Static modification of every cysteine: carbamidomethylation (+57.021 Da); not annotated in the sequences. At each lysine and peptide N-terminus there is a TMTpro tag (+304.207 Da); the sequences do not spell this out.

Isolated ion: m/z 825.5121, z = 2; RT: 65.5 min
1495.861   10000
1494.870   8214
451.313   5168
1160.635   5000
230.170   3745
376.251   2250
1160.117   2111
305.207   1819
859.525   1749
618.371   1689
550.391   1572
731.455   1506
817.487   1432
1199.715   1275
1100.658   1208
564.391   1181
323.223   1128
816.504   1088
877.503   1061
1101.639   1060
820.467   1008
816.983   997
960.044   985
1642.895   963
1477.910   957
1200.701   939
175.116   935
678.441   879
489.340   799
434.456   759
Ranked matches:
#1 AIELQLQVK (90%)
PTMs: only the fixed ones
Molecular formula: C63[13C]14H134N14[15N]4O20
Mass error: -16.7 ppm
Backbone bonds with an ion: 8 of 8
Measured neutral mass: 1649.010 Da
Matched peaks:
1495.861   10000 [none]
1494.870   8214 [none]
451.313   5168 [y1]
1160.635   5000 [none]
230.170   3745 [none]
376.251   2250 [b1]
1160.117   2111 [none]
305.207   1819 [none]
859.525   1749 [b5]
618.371   1689 [b3]
550.391   1572 [y2]
731.455   1506 [b4]
817.487   1432 [none]
1199.715   1275 [b8]
1100.658   1208 [b7]
564.391   1181 [none]
323.223   1128 [none]
816.504   1088 [p-H2O^2]
877.503   1061 [none]
1101.639   1060 [none]
820.467   1008 [none]
816.983   997 [none]
960.044   985 [none]
1642.895   963 [none]
1477.910   957 [none]
1200.701   939 [none]
175.116   935 [none]
678.441   879 [y3]
489.340   799 [b2]
434.456   759 [none]

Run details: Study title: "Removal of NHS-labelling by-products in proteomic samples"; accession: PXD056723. Species listed for the study: Homo sapiens and Bos taurus. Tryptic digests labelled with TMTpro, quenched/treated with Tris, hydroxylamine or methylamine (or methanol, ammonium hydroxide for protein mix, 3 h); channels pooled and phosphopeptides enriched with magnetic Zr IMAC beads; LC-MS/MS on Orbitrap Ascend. Conditions of this sample: strain: Expi293; material: cell line tryptic peptides; treatment: Tris quench. Proteins were digested with trypsin. Fragmentation: HCD; instrument: Orbitrap Ascend.